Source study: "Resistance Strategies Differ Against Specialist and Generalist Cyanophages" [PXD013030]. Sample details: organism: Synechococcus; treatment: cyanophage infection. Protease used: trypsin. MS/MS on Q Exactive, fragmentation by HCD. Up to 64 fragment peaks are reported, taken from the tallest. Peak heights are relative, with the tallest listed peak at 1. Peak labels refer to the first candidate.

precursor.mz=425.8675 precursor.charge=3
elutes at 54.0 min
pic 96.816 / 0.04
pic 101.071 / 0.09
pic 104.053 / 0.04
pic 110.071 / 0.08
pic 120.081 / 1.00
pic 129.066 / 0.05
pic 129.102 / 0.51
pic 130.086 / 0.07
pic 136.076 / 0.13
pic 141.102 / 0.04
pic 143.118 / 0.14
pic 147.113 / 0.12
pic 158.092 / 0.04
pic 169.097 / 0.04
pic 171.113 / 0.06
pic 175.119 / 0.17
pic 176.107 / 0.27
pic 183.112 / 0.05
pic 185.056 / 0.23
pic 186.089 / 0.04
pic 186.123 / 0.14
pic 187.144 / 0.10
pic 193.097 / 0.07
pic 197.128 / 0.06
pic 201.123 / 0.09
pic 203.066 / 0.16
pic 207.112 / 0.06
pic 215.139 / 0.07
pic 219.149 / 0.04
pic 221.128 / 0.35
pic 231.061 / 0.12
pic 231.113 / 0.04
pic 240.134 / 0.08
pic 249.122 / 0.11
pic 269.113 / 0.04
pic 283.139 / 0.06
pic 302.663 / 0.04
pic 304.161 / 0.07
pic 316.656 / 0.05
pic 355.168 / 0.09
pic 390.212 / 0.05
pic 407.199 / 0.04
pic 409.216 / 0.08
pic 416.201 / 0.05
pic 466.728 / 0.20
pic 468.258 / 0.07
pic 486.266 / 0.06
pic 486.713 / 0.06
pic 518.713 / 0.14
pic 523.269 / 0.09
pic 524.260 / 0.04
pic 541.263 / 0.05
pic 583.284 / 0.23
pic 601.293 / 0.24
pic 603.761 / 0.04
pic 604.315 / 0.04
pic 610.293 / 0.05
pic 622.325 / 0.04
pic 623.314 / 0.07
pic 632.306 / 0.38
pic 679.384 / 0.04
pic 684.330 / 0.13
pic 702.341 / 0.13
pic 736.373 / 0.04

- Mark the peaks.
  147.113 y1; 632.306 y5; 316.656 y5++; 409.216 y7++; 466.728 y8++; 523.269 y9++; 231.061 b2; 129.102 y1-H2O; 130.086 y1-NH3; 203.066 a2; 101.071 imm. Q; 104.053 imm. M

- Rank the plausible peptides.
  DDLDGKPEQMK
Confidence: 99%

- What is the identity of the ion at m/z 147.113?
  The peak at m/z 147.113 is assigned to y1, which represents the last residue (K), charge 1+.